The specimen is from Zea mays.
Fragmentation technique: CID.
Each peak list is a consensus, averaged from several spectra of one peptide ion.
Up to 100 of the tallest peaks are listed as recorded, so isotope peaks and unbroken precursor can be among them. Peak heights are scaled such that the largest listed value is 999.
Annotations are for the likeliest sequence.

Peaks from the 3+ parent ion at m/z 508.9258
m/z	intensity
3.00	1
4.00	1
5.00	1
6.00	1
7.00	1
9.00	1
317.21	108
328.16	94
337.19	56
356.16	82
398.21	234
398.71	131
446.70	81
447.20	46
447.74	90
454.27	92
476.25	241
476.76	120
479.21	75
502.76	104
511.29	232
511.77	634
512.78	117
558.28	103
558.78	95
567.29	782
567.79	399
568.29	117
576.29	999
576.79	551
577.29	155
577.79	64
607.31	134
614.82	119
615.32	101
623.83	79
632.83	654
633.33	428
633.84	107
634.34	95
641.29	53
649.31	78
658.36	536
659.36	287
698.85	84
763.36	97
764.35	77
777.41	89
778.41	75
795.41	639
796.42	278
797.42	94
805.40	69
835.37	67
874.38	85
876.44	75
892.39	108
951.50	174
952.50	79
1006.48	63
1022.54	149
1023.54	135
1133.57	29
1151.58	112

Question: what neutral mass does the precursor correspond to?
A neutral mass of 1523.756 Da follows from (m/z − 1.00728) × 3.

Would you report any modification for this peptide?
Negative.

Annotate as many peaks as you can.
317.21 (y3) | 454.27 (y4) | 511.29 (y5) | 658.36 (y6) | 795.41 (y7) | 398.21 (y7 2+) | 447.74 (y8 2+) | 951.50 (y9) | 476.25 (y9 2+) | 1022.54 (y10) | 511.77 (y10 2+) | 1151.58 (y11) | 576.29 (y11 2+) | 632.83 (y12 2+) | 1133.57 (y11-H2O) | 567.29 (y11-H2O 2+) | 623.83 (y12-H2O 2+) | 356.16 (b3-H2O) | 479.21 (int. HFGH) | 398.71 (y7 2+ iso1) | 476.76 (y9 2+ iso1) | 567.79 (y11-H2O 2+ iso1) | 568.29 (y11-H2O 2+ iso2) | 576.79 (y11 2+ iso1) | 577.29 (y11 2+ iso2) | 577.79 (y11 2+ iso3) | 633.33 (y12 2+ iso1) | 633.84 (y12 2+ iso2) | 634.34 (y12 2+ iso3) | 659.36 (y6 iso1) | 796.42 (y7 iso1) | 797.42 (y7 iso2) | 952.50 (y9 iso1) | 1023.54 (y10 iso1)

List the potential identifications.
EMIEAGVHFGHGIK (secure)

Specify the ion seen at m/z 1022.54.
The peak at m/z 1022.54 is the ion y10, which here means the last 10 residues (AGVHFGHGIK), charge 1+.

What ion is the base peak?
Assignment for m/z 576.29: y11 2+, i.e. the last 11 residues (EAGVHFGHGIK), charge 2+.

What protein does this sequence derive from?
Small ribosomal subunit protein uS2c (rps2, P16037), residues 12 to 25.